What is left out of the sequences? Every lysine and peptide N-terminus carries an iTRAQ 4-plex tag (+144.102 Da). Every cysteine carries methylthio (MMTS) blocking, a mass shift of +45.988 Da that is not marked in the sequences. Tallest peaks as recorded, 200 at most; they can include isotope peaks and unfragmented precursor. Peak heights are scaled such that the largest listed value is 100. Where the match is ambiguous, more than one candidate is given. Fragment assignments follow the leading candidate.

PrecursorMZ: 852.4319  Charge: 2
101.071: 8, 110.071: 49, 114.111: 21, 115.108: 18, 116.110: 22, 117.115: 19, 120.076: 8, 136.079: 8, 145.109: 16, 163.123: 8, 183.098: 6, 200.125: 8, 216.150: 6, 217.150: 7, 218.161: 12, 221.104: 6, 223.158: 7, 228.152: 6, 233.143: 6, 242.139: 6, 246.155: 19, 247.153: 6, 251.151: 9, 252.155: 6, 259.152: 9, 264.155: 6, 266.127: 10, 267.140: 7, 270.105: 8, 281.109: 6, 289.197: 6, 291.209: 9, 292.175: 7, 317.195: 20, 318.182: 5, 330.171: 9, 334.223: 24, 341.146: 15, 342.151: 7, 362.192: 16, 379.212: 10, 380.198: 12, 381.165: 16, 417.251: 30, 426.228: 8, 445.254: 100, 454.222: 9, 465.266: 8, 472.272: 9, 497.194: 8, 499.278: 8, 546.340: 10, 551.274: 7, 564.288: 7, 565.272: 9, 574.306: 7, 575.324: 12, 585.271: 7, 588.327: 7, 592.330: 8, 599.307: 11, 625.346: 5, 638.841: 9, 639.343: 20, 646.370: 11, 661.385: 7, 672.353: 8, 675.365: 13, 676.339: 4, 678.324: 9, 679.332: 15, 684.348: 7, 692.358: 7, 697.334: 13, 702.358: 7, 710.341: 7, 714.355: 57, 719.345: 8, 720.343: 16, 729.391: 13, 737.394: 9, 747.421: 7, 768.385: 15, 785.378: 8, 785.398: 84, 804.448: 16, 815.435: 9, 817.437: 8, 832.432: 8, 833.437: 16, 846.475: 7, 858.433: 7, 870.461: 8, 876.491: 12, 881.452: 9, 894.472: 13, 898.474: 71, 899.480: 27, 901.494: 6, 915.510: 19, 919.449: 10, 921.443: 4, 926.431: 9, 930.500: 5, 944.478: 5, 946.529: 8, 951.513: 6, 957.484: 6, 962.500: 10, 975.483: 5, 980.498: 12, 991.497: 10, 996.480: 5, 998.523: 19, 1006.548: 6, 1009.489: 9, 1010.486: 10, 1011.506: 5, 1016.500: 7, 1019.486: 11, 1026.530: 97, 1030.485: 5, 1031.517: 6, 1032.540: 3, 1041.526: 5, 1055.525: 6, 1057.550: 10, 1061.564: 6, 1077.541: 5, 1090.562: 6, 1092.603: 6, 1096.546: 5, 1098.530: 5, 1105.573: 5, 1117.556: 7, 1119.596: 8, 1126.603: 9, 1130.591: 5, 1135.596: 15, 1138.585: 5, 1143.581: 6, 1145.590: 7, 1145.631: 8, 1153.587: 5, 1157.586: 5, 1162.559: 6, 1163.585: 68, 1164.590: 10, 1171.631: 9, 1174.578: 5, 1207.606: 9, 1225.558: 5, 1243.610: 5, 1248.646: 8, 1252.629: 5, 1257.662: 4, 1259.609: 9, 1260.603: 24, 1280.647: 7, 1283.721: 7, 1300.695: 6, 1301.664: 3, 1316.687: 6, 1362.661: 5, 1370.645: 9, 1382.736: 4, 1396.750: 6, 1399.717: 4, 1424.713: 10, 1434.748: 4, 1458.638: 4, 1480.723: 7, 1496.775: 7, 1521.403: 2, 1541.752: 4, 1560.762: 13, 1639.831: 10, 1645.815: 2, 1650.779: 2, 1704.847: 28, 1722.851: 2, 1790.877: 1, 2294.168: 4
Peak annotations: 101.07 immonium Q, 110.07 immonium H, 114.11 reporter ion, 115.11 reporter ion, 116.11 reporter ion, 117.12 reporter ion, 145.11 cleaved tag, 218.16 a(1), 246.16 b(1), 251.15 int. HL, 270.11 int. PGD, 281.11 y(2), 289.20 a(2), 317.20 b(2), 341.15 int. PGDA, 342.15 int. PGDA iso1, 379.21 int. LQH, 417.25 a(3), 445.25 b(3), 638.84 b(11)++, 678.32 y(5), 697.33 b(6)-NH3, 714.36 b(6), 785.40 b(7), 881.45 b(8)-NH3, 898.47 b(8), 899.48 b(8) iso1, 919.45 y(7), 1009.49 b(9)-NH3, 1010.49 b(9)-NH3 iso1, 1026.53 b(9), 1135.60 a(10), 1145.59 b(10)-H2O, 1162.56 y(10), 1163.59 b(10), 1164.59 b(10) iso1, 1259.61 y(11), 1370.65 y(12)-NH3
Candidate: TAQPGDALQHLFFD
Estimated confidence: secure
Alternative assignments: none close
Molecular formula: C75[13C]3H114N19[15N]O23; Calculated mass: 1702.8437 Da; Mass error: +3.3 ppm; Explained intensity: 44%; Bond coverage: 11 of 13; Protein: Indole-3-glycerol phosphate synthase (trpC, B5ERI2)

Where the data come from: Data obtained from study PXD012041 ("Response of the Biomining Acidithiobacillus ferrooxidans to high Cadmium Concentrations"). In terms of species, the sample is from Acidithiobacillus ferrooxidans ATCC 53993. Sample conditions: strain: ATCC 53993; material: cells; itraq mix: control (114), adapted to 100 mM CdSO4 (115), 60 min shock in 75 mM CdSO4 (116). Enzyme: trypsin. The instrument was TripleTOF 5600.